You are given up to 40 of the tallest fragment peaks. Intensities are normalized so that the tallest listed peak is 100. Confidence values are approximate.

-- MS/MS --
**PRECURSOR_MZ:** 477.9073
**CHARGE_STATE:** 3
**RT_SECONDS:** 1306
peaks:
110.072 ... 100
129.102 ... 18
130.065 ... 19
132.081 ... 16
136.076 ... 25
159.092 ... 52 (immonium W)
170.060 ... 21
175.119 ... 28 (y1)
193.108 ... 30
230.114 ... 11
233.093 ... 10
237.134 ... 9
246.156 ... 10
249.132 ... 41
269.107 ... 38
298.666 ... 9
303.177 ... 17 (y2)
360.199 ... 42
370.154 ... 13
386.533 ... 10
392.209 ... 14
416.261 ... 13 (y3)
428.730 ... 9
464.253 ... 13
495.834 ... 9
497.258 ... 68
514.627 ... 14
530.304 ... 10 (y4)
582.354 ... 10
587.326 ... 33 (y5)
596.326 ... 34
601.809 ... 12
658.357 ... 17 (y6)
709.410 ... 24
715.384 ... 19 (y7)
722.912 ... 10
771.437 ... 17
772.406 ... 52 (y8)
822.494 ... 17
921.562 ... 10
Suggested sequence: WSSGK(+114.04)GGAGNIQR
Confidence: 0.99
PTMs: a diglycine remnant of ubiquitin on K5 | Calculated mass: 1430.7015 Da | Precursor mass error: -1.0 ppm | Intensity explained: 26% | Bonds covered: 8 of 12 | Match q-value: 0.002 | Neutral mass: 1430.700 Da | Termini: one end was not made by the enzyme | Order taken from the database: W1-K5

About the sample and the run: Material from Phaffia rhodozyma was analysed. Conditions of this sample: strain: CBS 6938; genotype: wild type; material: cells; time: 12 h culture; extract: K-ε-GG ubiquitin remnant peptide enrichment. Protein cleavage by trypsin. The mass spectrometer used was Q Exactive HF-X, with HCD as the fragmentation method.